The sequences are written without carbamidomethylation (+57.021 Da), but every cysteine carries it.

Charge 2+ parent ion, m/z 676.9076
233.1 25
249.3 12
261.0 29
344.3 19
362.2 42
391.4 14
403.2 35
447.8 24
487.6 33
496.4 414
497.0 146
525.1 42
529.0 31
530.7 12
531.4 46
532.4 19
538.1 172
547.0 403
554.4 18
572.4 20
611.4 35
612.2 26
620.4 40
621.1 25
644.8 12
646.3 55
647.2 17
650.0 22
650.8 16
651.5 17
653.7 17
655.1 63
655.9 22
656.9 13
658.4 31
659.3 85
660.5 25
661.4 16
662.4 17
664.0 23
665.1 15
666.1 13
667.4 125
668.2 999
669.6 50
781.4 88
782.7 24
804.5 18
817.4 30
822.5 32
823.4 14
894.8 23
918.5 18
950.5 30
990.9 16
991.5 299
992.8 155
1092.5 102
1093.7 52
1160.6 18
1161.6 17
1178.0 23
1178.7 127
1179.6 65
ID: IFTPLLHKIDR - 99%
Monoisotopic mass: 1351.7976 Da
Share of listed intensity explained: 72%
Bond coverage: 8 of 10
Protein: Glucose-6-phosphate 1-dehydrogenase X (G6pdx, Q00612)
Position in protein: 464-474
Species: Mus musculus
Observed mass: 1351.801 Da
Order not fixed by the main ion series: L6-H7, I9-D10
Explained peaks: a2 = 233.1; b2 = 261.0; b3 = 362.2; y3 = 403.2; y7(2+) = 447.8; y8(2+) = 496.4; y4 = 531.4; y4+i = 532.4; y9-18(2+) = 538.1; y9(2+) = 547.0; b5 = 572.4; y10(2+) = 620.4; b6-18 = 667.4; precursor-18(2+) = 668.2; y6 = 781.4; b7-18 = 804.5; b7 = 822.5; b7+i = 823.4; b8 = 950.5; y8 = 991.5; y9 = 1092.5; y9+i = 1093.7; b10 = 1178.7; b10+i = 1179.6

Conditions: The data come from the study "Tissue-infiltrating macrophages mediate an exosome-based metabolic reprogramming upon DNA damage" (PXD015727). The sample material stems from Mus musculus. Experimental condition: run type: fraction series; material: bone marrow-derived macrophage conditioned medium; medium: serum-free medium; time: 24 hours culture; extract: SDS-PAGE gel slices, in-gel trypsin digest. For digestion, trypsin was used. The mass spectrometer was LTQ Orbitrap. Expect fragment mass errors of up to 0.5 m/z.